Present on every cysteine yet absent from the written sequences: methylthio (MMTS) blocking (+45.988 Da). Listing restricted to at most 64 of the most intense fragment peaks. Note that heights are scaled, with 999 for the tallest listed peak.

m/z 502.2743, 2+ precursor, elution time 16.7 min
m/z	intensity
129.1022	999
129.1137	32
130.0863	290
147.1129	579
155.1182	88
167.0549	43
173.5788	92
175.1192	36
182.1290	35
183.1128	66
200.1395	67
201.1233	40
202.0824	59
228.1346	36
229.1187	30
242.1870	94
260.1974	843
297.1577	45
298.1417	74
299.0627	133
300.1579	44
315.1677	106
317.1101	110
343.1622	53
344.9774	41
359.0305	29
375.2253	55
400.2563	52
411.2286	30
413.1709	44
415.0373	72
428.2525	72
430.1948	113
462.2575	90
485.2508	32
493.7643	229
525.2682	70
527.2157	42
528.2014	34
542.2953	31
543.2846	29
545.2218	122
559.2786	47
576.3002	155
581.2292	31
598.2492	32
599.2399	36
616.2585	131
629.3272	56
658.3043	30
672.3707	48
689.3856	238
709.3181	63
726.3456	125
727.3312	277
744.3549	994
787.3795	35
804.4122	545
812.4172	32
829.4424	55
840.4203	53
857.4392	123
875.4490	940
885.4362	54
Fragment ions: 147.1129 = y1; 260.1974 = y2; 375.2253 = y3; 462.2575 = y4; 576.3002 = y5; 689.3856 = y6; 804.4122 = y7; 875.4490 = y8; 200.1395 = b2; 315.1677 = b3; 428.2525 = b4; 542.2953 = b5; 629.3272 = b6; 744.3549 = b7; 857.4392 = b8; 129.1022 = y1-H2O; 130.0863 = y1-NH3; 242.1870 = y2-H2O; 559.2786 = y5-NH3; 787.3795 = y7-NH3; 182.1290 = b2-H2O; 183.1128 = b2-NH3; 297.1577 = b3-H2O; 298.1417 = b3-NH3; 411.2286 = b4-NH3; 525.2682 = b5-NH3; 726.3456 = b7-H2O; 727.3312 = b7-NH3; 840.4203 = b8-NH3; 400.2563 = a4; 829.4424 = a8; 493.7643 = precursor-NH3^2; 201.1233 = int(DL-CO); 202.0824 = int(NS); 228.1346 = int(LN); 229.1187 = int(DL); 300.1579 = int(ADL); 317.1101 = int(NSD); 343.1622 = int(DLN); 430.1948 = int(DLNS)
Proposed sequence: KADLNSDIK [almost certain, 99%]
Backbone bonds with an ion: 8 of 8; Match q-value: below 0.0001; Protein's organism: Mus musculus; Neutral mass: 1002.534 Da

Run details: Origin (species): Mus musculus. Recorded for this sample: material: lacrimal gland; strain: BALB/c; health: healthy control; time: 38 weeks of age; extract: urea lysate, S-Trap tryptic digest. The protein sample was treated with trypsin for digestion. The instrument was Orbitrap Fusion ETD, and the fragmentation method was HCD.